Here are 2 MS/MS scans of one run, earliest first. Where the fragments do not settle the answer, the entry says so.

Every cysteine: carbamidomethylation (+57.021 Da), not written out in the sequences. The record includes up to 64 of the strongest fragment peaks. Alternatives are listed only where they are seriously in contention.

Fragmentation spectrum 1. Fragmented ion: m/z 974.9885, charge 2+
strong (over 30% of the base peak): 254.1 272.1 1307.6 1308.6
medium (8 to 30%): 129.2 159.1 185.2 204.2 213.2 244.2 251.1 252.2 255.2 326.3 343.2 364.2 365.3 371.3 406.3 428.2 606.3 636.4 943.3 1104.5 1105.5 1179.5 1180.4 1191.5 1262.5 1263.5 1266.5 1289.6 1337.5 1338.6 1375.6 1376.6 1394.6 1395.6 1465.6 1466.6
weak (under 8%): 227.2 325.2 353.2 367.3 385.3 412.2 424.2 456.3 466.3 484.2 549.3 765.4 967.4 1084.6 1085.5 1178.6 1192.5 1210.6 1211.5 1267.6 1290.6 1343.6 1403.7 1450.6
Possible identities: unassigned
Observed mass: 1947.962 Da

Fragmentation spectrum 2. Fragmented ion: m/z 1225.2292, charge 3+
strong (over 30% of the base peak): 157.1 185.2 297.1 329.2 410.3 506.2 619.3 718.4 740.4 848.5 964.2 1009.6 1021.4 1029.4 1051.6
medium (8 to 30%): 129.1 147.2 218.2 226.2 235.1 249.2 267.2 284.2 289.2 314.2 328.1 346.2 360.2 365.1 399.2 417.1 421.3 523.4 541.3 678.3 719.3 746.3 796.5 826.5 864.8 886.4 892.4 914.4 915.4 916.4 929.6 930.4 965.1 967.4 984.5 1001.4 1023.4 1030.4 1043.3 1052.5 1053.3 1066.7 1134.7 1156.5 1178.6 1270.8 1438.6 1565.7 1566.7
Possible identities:
1. AIVDCGFEHPSEVQHECIPQAILGMDVLCQAK with a sodium ion in place of a proton (+21.982 Da) (unlocalised) 90%
Observed mass: 3672.666 Da
Interpreted peaks:
129.1: y1-H2O
147.2: y1
157.1: a2
185.2: b2
218.2: y2
284.2: b3
328.1: y3-H2O
346.2: y3
399.2: b4
417.1: y7++
506.2: y4
541.3: b5-H2O
619.3: y5
718.4: y6
719.3: y6 isotope
796.5: b14++
892.4: b8
929.6: b16++
964.2: y8
965.1: y8 isotope
1009.6: b17++
1021.4: y9
1029.4: b9
1030.4: b9 isotope
1134.7: y10
1178.6: b20++
1270.8: b22++

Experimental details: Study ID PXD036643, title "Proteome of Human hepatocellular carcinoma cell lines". Species sampled: Homo sapiens. Experimental condition: run type: fraction series; strain: HCCLM3; material: cultured cells; health: hepatocellular carcinoma; medium: DMEM with 10% fetal bovine serum; extract: whole-cell lysate tryptic peptides, high-pH reversed-phase fractionated; fraction: 5. The digesting enzyme was trypsin. MS instrument: Q Exactive HF | fragmentation: HCD. Fragment masses are of low resolution, good to about 0.5 m/z.